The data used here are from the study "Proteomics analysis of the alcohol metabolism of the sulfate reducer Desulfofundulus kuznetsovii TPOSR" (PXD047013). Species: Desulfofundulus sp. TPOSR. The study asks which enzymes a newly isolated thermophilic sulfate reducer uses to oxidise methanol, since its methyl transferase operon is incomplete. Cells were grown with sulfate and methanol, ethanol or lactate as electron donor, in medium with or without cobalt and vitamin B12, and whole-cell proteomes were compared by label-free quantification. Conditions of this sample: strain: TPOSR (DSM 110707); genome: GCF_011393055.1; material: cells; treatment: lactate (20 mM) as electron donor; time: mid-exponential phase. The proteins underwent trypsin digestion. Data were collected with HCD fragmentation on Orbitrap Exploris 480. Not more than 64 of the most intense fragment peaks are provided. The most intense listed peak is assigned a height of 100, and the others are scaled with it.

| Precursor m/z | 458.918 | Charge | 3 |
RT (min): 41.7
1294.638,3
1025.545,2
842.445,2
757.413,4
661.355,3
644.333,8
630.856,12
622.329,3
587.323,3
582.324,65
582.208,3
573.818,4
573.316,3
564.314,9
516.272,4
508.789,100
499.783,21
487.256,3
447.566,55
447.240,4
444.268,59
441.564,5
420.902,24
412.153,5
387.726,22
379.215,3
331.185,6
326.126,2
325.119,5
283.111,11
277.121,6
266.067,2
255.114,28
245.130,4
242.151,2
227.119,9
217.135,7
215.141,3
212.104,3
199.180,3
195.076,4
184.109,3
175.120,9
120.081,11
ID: NPFEIIQAMRR (0.99)
Mods: none | Chemical formula: C60H99N19O16S | Calculated mass: 1373.7238 Da | Explained intensity: 72% | Order not shown by the fragments: A8-R10
Ion assignments: [(120.08, "immonium F"), (175.12, "y_1"), (184.11, "a_2"), (195.08, "b_2-NH3"), (212.10, "b_2"), (217.14, "int PF-CO"), (242.15, "int IQ"), (245.13, "int PF"), (277.12, "int FE"), (331.19, "y_5++"), (379.22, "y_6-NH3++"), (387.73, "y_6++"), (420.90, "y_10+++"), (444.27, "y_7++"), (487.26, "int PFEI"), (499.78, "y_8-H2O++"), (508.79, "y_8++"), (516.27, "y_4-NH3"), (573.32, "y_9-H2O++"), (573.82, "y_9-H2O++ iso1"), (582.32, "y_9++"), (630.86, "y_10++"), (644.33, "y_5-NH3"), (661.36, "y_5"), (757.41, "y_6-NH3"), (842.45, "b_7")]